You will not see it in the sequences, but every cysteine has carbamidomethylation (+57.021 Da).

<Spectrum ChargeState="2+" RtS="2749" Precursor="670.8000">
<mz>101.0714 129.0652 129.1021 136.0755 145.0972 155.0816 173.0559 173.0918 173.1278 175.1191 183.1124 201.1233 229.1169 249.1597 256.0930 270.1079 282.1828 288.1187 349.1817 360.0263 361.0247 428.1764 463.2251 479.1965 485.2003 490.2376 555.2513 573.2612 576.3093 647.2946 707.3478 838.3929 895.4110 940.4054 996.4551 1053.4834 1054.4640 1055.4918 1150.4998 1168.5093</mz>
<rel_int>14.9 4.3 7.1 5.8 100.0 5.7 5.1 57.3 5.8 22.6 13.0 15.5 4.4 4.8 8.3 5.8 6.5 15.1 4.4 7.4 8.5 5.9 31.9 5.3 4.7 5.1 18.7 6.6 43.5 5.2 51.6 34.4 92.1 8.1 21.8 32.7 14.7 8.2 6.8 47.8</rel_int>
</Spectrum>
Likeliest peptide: TADGTGMMINSSR 99%
Modifications: none
Elemental formula: C51H89N17O21S2
Share of listed intensity explained: 77%
Measured neutral mass: 1339.585 Da
Order not shown by the fragments: T1-A2
Annotation: 145.0972 a2; 895.4110 y8; 173.0918 b2; 707.3478 y6; 1168.5093 y11; 576.3093 y5; 838.3929 y7; 1053.4834 y10; 463.2251 y4; 175.1191 y1; 996.4551 y9; 288.1187 b3; 1150.4998 y11-H2O; 428.1764 b5-H2O; 270.1079 b3-H2O; 155.0816 b2-H2O; 173.0559 int(DG); 485.2003 b6-H2O; 349.1817 y3

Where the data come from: Digestion: trypsin. The instrument in this experiment was Q Exactive HF; ions were fragmented by HCD.